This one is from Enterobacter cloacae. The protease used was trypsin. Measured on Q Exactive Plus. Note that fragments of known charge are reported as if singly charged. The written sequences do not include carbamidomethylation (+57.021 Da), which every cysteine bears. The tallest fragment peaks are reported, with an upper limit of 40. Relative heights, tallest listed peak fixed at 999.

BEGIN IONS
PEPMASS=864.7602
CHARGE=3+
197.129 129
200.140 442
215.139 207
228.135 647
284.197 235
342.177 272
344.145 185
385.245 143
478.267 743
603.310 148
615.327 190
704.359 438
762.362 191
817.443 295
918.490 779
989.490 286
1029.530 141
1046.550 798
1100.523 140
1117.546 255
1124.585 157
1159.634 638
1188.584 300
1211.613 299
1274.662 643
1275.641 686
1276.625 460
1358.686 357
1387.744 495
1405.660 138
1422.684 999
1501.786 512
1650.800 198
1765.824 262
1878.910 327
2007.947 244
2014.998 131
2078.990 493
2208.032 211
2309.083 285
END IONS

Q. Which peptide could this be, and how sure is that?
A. GLLTEAELDDIFSAQNLM[Oxidation]HPAYK
Estimated confidence: firm, 99%
Not ruled out: -

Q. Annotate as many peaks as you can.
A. 284.197 [b3] | 344.145 [internal-LDD] | 385.245 [b4] | 478.267 [y4] | 615.327 [y5] | 762.362 [y6] | 989.490 [y8] | 1100.523 [y9-NH3] | 1117.546 [y9] | 1124.585 [y10-CH4SO] | 1188.584 [y10] | 1211.613 [y11-CH4SO] | 1358.686 [y12-CH4SO] | 1405.660 [y12-NH3] | 1422.684 [y12] | 1650.800 [y14] | 1765.824 [y15] | 1878.910 [y16] | 2007.947 [y17] | 2014.998 [y18-CH4SO] | 2078.990 [y18] | 2208.032 [y19] | 2309.083 [y20]